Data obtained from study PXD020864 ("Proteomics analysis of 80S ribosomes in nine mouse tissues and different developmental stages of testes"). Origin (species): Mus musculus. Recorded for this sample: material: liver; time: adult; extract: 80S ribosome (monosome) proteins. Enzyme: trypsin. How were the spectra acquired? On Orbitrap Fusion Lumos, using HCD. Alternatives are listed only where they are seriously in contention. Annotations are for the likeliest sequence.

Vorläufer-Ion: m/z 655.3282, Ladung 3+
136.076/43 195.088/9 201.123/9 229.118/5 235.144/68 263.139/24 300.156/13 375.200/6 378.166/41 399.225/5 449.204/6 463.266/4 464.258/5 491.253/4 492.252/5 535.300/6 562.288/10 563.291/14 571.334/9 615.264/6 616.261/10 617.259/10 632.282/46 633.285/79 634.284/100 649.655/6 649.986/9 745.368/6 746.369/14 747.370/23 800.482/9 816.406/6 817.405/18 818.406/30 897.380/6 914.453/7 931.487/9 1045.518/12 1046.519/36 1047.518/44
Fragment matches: 571.33 y(4) | 800.48 y(6) +TK | 195.09 b(2) +HG | 633.29 b(12)²⁺ | 649.66 p-NH3³⁺ | 649.99 p-NH3³⁺ isotope
ID: HGSWGSGLNMHTKPWIR [90%]
PTMs: none; Species: Mus musculus